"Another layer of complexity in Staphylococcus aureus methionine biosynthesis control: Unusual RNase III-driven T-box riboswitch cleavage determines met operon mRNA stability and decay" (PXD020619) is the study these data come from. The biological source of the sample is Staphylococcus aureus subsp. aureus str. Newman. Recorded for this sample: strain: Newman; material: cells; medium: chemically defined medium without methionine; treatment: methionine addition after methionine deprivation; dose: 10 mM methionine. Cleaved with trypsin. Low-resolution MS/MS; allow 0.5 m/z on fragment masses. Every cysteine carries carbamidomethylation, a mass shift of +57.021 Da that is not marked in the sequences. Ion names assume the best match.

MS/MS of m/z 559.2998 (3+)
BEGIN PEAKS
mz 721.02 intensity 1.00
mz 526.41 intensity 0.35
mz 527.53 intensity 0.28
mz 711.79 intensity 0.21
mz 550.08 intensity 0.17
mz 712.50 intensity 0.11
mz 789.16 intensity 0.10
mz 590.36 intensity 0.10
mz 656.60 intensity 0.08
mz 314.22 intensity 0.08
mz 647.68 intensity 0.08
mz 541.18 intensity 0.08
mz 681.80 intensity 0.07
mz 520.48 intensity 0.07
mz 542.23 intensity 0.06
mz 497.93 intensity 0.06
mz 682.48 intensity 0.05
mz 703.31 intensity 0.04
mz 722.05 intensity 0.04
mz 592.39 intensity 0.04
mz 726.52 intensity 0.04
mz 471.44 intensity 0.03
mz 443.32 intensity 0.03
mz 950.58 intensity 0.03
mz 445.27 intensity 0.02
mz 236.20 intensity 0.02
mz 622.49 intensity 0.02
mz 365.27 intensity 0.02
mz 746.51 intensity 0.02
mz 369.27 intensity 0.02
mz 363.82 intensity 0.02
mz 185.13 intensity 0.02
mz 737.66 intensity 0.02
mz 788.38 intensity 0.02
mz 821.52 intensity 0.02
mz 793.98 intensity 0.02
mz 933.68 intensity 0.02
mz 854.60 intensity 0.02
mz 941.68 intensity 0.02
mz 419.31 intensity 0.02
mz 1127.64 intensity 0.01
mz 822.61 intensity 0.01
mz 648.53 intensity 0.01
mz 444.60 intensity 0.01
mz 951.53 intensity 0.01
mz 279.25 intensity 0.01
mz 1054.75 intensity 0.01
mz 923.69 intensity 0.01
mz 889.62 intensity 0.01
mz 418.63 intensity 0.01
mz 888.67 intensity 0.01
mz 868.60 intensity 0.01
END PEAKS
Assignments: 721.02 is y11^2, 526.41 is y12^3, 711.79 is y11-18^2, 789.16 is y12^2, 590.36 is y4, 656.60 is y10^2, 314.22 is y2, 681.80 is b11^2, 592.39 is y9^2, 726.52 is y5, 471.44 is y7^2, 443.32 is y3, 950.58 is b8, 236.20 is b2, 622.49 is b5, 365.27 is b3, 746.51 is b12^2, 363.82 is y5^2, 185.13 is y1, 951.53 is b8 isotope
Sequences that fit:
* VK(+8)EQELSQK(+8)FEER(+10): 99%
Calculated monoisotopic mass: 1674.8787 Da | Mass error: -0.7 ppm | Explained intensity: 63% | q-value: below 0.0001